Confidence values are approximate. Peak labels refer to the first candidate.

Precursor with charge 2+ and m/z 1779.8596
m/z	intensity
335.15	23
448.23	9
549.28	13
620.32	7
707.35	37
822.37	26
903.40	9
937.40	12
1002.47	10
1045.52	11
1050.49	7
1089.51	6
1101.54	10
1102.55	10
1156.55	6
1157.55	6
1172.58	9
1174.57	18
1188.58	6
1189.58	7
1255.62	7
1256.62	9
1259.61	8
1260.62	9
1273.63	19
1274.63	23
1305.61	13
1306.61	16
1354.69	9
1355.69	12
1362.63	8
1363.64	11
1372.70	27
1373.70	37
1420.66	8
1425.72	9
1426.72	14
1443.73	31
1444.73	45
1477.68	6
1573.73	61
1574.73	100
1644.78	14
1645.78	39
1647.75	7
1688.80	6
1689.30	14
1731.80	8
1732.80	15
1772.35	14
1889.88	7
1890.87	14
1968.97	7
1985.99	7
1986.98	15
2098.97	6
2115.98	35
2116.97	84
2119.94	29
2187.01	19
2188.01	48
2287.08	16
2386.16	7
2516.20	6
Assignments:
y2 +C(cam)R: 335.15
y3 +I: 448.23
y4 +T: 549.28
y5 +A: 620.32
y6 +S: 707.35
y7 +D: 822.37
y8 +D: 937.40
y9 +L: 1050.49
y12 +PGT: 1305.61
y13 +G: 1362.63
y16 +PGG: 1573.73
y17 +A: 1644.78
y18 +S: 1731.80
y20 +GT: 1889.88
y22 +PE: 2115.98
y23 +A: 2187.01
b12: 1045.52
b13 +E: 1174.57
b14 +V: 1273.63
b15 +V: 1372.70
b16 +A: 1443.73
b22: 1985.99
y22-NH3: 2098.97
y30-H2O++: 1420.66
b13-H2O: 1156.55
b14-H2O: 1255.62
b15-H2O: 1354.69
b16-H2O: 1425.72
b13-H2O isotope: 1157.55
b14-H2O isotope: 1256.62
b14 isotope: 1274.63
y12 isotope: 1306.61
b15-H2O isotope: 1355.69
y13 isotope: 1363.64
b15 isotope: 1373.70
b16-H2O isotope: 1426.72
b16 isotope: 1444.73
y16 isotope: 1574.73
y18 isotope: 1732.80
y20 isotope: 1890.87
y22 isotope: 2116.97
Best candidate: LASPSGSTSSGLEVVAPEGTSAPGGGPGTLDDSATIC(cam)R
Certainty: high, 90%
Modifications: carbamidomethylation on C37; Chemical formula: C146H240N42O59S; Theoretical neutral mass: 3557.6791 Da; Mass error: +7.2 ppm; Matched intensity: 74%; Bonds covered: 19 of 37; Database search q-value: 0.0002; Species: Homo sapiens; Order taken from the database: L1-L12, P17-E18, G19-T20, P23-G25, P27-T29, C37-R38

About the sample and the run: Species: Homo sapiens. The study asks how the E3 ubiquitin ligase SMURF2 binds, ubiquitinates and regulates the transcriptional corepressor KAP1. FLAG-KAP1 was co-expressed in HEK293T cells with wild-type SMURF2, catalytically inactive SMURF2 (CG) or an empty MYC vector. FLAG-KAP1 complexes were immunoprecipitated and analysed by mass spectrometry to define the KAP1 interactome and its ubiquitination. Conditions of this sample: strain: HEK293T; material: cells; genotype: FLAG-KAP1 overexpression. Proteolytic enzyme: trypsin. Spectra were acquired by HCD fragmentation; the instrument was Q Exactive.